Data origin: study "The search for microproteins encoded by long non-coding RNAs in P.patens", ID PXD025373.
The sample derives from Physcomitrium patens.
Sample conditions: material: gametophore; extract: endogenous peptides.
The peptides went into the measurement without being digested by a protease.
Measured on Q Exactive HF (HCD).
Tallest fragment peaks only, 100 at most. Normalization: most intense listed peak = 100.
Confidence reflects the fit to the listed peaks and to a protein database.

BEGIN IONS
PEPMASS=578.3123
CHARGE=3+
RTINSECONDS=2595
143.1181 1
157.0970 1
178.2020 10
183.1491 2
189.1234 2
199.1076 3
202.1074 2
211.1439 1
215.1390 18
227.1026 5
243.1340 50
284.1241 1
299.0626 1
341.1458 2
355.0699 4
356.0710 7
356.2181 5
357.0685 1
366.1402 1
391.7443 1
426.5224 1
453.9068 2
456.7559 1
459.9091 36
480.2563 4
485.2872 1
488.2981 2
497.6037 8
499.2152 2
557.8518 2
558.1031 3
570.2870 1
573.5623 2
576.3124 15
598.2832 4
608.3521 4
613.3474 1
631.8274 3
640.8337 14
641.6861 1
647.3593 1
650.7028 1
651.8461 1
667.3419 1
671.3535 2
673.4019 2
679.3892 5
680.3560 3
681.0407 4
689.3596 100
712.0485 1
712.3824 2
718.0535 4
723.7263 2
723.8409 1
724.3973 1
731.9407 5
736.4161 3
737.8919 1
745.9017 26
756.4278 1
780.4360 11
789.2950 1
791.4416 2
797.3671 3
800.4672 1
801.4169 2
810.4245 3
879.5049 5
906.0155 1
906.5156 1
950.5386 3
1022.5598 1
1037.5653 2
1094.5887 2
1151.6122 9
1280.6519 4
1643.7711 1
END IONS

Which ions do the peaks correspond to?
183.1491 [internal LP-CO], 199.1076 [internal PE-CO], 211.1439 [internal LP], 215.1390 [a2+], 227.1026 [internal PE], 243.1340 [b2+], 284.1241 [internal PEG], 341.1458 [internal PEGG], 356.2181 [b3+], 459.9091 [y14+++], 480.2563 [y4+], 497.6037 [y15+++], 499.2152 [internal PEGGSA], 576.3124 [y12++], 608.3521 [y5+], 631.8274 [y13-H2O++], 640.8337 [y13++], 679.3892 [y6+], 680.3560 [y14-H2O++], 689.3596 [y14++], 745.9017 [y15++], 780.4360 [y7+], 801.4169 [y16-H2O++], 810.4245 [y16++], 879.5049 [y8+], 950.5386 [y9+], 1037.5653 [y10+], 1094.5887 [y11+], 1151.6122 [y12+], 1280.6519 [y13+]

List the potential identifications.
#1 IELPEGGSAVTAKTRFG (confident, 99%)